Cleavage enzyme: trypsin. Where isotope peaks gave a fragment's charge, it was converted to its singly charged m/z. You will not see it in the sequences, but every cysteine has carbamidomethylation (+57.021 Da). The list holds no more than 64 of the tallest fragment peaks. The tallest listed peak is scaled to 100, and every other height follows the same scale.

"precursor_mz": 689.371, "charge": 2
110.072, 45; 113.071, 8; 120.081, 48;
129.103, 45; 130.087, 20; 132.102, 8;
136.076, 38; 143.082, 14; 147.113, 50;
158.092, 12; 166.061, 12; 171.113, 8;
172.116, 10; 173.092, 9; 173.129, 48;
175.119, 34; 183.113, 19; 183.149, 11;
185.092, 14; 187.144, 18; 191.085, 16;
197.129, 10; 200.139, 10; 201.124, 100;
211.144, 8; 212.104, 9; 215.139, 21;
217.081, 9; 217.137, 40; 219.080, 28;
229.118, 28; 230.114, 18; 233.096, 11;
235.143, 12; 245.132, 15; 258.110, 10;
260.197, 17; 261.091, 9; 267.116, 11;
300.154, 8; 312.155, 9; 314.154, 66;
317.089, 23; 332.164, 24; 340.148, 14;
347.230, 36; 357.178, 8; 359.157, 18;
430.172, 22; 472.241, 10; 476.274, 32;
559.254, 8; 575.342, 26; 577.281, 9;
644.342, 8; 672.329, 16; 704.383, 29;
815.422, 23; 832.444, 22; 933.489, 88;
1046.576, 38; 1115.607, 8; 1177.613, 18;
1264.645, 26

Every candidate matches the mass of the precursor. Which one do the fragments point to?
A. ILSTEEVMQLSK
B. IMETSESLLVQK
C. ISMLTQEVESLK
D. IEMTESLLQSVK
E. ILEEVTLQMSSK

(C)
Matched fragment ions of the b and y series: 3 for A, 3 for B, 13 for C, 2 for D and 2 for E.

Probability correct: 99%
Labelled peaks: 129.103 y1-H2O+; 130.087 y1-NH3+; 147.113 y1+; 173.129 a2+; 183.113 b2-H2O+; 187.144 internal LT-CO; 191.085 internal SM-CO; 197.129 internal LT-H2O; 201.124 b2+; 212.104 internal TQ-H2O; 215.139 internal LT; 217.081 internal ES; 217.137 internal ML-CO; 219.080 internal SM; 229.118 internal EV; 230.114 internal TQ; 245.132 internal ML; 258.110 internal QE; 260.197 y2+; 314.154 b3-H2O+; 332.164 b3+; 347.230 y3+; 357.178 internal QEV; 359.157 internal TQE; 472.241 internal LTQE; 476.274 y4+; 575.342 y5+; 704.383 y6+; 815.422 y7-NH3+; 832.444 y7+; 933.489 y8+; 1046.576 y9+; 1177.613 y10+; 1264.645 y11+